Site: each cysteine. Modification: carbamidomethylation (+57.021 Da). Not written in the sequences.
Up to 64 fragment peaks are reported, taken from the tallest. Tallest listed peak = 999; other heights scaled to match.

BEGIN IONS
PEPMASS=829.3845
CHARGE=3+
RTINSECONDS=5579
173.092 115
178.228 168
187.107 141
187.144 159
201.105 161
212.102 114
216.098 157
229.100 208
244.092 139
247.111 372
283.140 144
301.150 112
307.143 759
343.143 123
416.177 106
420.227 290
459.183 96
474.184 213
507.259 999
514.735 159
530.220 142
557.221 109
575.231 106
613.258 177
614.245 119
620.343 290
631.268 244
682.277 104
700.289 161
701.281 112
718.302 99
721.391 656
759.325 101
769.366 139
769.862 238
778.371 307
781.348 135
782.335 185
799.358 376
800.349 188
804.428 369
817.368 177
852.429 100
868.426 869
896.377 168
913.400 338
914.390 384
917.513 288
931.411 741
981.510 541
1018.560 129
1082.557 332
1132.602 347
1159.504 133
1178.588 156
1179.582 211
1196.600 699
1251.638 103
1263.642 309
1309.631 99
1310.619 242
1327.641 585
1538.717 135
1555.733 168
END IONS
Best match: ATQDNTSVNPMMNTLM(ox)TLSLCK, probability 99%
Formula: C100H172N28O37S4 | Matched intensity: 88% | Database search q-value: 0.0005
Fragment annotation: y2 +CK = 307.143 | y3 +L = 420.227 | y4 +S = 507.259 | y5 +L = 620.343 | y6 +T = 721.391 | y7 +M(ox) = 868.426 | y8 +L = 981.510 | y9 +T = 1082.557 | y10 +N = 1196.600 | y11 +M = 1327.641 | y13 +PM = 1555.733 | y13²⁺ = 778.371 | b2 +AT = 173.092 | b3 +Q = 301.150 | b4 +D = 416.177 | b5 +N = 530.220 | b6 +T = 631.268 | b7 +S = 718.302 | b8 +V = 817.368 | b9 +N = 931.411 | b11 +PM = 1159.504 | y7-CH4SO = 804.428 | y8-CH4SO = 917.513 | y9-CH4SO = 1018.560 | y10-CH4SO = 1132.602 | y10-H2O = 1178.588 | y10-NH3 = 1179.582 | y11-CH4SO = 1263.642 | y11-H2O = 1309.631 | y11-NH3 = 1310.619 | y13-NH3 = 1538.717 | y13-H2O²⁺ = 769.366 | y13-NH3²⁺ = 769.862 | b3-H2O = 283.140 | b6-H2O = 613.258 | b6-NH3 = 614.245 | b7-H2O = 700.289 | b8-H2O = 799.358 | b8-NH3 = 800.349 | b9-H2O = 913.400 | b9-NH3 = 914.390 | internal-SV = 187.107 | internal-PM-CO = 201.105 | internal-NP = 212.102 | internal-NT = 216.098 | internal-PM = 229.100 | internal-QD = 244.092 | internal-NPM = 343.143 | internal-TQDN = 459.183 | internal-NPMM = 474.184 | internal-PMMNT = 575.231

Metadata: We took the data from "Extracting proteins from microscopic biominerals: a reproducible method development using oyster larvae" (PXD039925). Sample species: Magallana hongkongensis. Recorded for this sample: material: larval shell; time: larva. Proteolytic enzyme: trypsin. Instrument used: Orbitrap Fusion Lumos. Fragmentation used: HCD.